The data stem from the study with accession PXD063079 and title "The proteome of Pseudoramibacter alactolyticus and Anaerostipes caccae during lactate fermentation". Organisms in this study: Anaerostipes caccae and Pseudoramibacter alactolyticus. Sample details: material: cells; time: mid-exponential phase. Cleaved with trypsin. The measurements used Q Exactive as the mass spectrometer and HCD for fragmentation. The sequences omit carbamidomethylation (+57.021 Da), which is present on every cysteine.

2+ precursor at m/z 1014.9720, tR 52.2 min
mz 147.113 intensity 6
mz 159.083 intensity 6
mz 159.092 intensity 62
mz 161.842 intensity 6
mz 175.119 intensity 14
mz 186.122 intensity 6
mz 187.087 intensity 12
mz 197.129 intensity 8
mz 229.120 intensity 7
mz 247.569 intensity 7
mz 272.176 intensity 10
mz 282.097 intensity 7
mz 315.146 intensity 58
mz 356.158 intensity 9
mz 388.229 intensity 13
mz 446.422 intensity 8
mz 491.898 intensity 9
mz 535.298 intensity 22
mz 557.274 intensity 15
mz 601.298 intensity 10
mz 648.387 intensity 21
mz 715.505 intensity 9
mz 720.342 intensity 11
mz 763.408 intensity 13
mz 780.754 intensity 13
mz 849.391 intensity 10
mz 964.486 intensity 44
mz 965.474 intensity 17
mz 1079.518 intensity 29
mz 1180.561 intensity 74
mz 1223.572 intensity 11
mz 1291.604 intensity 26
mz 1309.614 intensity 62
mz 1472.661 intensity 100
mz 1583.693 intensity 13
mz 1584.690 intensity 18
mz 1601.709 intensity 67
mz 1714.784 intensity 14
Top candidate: GAWLEYETDSNDIFNVR 0.99
Elemental formula: C90H129N23O31 | Explained intensity: 82% | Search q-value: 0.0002 | Protein match: DNA-directed RNA polymerase subunit beta (rpoB, B0MHE5) | Position in protein: 205-221 | Species: Anaerostipes caccae
Peak labels: Imm-W at 159.092; y1 at 175.119; internal DI at 229.120; b3 at 315.146; y3 at 388.229; y4 at 535.298; b5 at 557.274; y5 at 648.387; b6 at 720.342; y6 at 763.408; b7 at 849.391; y8 at 964.486; y9 at 1079.518; y10 at 1180.561; y11-H2O at 1291.604; y11 at 1309.614; y12 at 1472.661; y13-H2O at 1583.693; y13-NH3 at 1584.690; y13 at 1601.709; y14 at 1714.784